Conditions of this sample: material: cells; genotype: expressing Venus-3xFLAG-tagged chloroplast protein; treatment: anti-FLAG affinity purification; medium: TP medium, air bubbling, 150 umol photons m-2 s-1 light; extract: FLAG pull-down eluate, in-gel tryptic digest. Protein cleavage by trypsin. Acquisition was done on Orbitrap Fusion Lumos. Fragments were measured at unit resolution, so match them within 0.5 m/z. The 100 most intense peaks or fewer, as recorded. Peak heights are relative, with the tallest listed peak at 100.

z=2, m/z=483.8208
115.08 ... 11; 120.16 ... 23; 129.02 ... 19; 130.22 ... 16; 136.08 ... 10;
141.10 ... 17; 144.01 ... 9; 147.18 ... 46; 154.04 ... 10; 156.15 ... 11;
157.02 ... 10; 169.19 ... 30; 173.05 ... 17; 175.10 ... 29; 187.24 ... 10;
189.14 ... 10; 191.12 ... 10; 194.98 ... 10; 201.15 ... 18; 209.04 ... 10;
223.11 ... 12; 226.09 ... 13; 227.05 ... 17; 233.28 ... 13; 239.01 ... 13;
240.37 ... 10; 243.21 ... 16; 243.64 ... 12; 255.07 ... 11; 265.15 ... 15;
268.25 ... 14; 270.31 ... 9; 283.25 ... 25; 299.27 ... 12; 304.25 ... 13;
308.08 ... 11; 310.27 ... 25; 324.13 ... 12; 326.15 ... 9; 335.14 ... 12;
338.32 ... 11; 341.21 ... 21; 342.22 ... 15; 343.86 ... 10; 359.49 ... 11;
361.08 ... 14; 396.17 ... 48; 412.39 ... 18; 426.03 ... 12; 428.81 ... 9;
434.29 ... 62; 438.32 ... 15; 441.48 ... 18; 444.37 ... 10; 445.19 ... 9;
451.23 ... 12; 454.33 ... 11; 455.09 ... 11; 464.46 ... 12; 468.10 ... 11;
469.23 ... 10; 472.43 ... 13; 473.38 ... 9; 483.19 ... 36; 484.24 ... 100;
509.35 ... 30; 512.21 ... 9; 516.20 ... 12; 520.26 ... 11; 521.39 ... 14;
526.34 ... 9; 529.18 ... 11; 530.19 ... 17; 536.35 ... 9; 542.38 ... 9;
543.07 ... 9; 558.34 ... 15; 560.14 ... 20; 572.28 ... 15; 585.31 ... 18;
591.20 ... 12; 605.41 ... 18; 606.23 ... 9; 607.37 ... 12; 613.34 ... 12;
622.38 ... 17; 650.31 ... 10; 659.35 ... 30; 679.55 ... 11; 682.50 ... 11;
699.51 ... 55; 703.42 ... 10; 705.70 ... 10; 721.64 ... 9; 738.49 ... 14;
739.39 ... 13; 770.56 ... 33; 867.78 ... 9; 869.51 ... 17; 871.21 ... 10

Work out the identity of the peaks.
147.18 y1+, 359.49 y3+, 472.43 y4+, 699.51 y6+, 770.56 y7+, 867.78 y8+, 434.29 y8++, 268.25 b3+, 721.64 b7+, 341.21 y3-H2O+, 169.19 a2+

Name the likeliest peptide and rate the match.
* VPANLLLVK, 0.99

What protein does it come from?
Enoyl reductase (ER) domain-containing protein (CHLRE_16g674050v5, A0A2K3CVJ6), residues 257 to 265.

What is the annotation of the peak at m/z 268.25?
For m/z 268.25, the assignment is b3+: the first 3 residues (VPA), charge 1+.

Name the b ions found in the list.
b3 and b7.

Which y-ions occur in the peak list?
y1, y3, y4, y6, y7 and y8.